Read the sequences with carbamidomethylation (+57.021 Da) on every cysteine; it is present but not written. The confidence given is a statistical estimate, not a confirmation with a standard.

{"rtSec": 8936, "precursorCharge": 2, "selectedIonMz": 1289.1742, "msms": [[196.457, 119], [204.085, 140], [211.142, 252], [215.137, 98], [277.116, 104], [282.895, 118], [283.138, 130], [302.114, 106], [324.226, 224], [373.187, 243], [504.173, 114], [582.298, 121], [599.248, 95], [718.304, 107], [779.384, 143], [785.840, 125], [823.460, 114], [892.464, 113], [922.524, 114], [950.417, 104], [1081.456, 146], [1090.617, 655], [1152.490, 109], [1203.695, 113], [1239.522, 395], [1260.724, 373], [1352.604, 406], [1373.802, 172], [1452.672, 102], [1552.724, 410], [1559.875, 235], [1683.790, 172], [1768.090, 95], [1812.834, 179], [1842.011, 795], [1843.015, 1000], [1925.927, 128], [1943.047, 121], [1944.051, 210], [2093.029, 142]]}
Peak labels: {"1843.02": "y_17 M+1", "1842.01": "y_17", "1090.62": "y_10", "1260.72": "y_12", "1559.88": "y_14", "1944.05": "y_18 M+1", "1373.80": "y_13", "283.14": "PGQ internal", "1943.05": "y_18", "582.30": "PGQWL internal", "922.52": "y_8", "504.17": "b_5-H2O", "823.46": "y_7", "1203.70": "y_11", "718.30": "b_7-H2O"}
Rank 1: SDSMTLTPGQWLGLPAVTAVTLYR
How sure: strong
Monoisotopic mass: 2576.3309 Da | Mass error: +1.2 ppm | Intensity explained: 51% | Bonds covered: 9 of 23 | Source protein: Pyridoxal-dependent decarboxylase domain-containing protein 1 (PDXDC1, A0A671V460) | Observed mass: 2576.334 Da

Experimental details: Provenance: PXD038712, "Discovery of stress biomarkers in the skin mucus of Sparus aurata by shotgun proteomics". The sample analysed here came from Sparus aurata. Sample conditions: material: skin mucus; treatment: repeated net-handling. Digest: trypsin. Acquisition instrument: Q Exactive.